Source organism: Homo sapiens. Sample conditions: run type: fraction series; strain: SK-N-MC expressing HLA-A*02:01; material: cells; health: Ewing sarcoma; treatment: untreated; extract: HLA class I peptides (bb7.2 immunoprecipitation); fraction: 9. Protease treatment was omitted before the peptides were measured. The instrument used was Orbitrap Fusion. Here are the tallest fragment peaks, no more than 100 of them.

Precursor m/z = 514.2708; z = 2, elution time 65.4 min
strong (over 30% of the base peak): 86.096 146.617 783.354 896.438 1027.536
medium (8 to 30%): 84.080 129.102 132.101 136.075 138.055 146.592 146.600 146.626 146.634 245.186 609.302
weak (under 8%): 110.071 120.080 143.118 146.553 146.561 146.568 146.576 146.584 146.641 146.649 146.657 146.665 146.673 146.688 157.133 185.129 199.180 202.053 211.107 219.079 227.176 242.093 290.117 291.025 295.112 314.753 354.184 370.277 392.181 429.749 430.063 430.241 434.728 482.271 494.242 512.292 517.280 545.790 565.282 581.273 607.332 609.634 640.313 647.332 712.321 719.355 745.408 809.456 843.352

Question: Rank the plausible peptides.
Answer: AM[+15.9949]AKYMALI
Match probability: 99%
Close rivals: none found

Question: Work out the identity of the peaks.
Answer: 132.101 (y1+) | 245.186 (y2+) | 809.456 (y7+) | 219.079 (b2+) | 290.117 (b3+) | 581.273 (b5+) | 712.321 (b6+) | 783.354 (b7+) | 392.181 (b7++) | 896.438 (b8+) | 227.176 (y2-H2O+) | 517.280 (b5-CH4SO+) | 719.355 (b7-CH4SO+) | 482.271 (precursor-CH4SO++) | 1027.536 (precursor+) | 494.242 (int. AKYM) | 84.080 (immonium K-NH3) | 86.096 (immonium L/I) | 136.075 (immonium Y)

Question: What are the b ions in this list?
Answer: b2, b3, b5, b6, b7 and b8.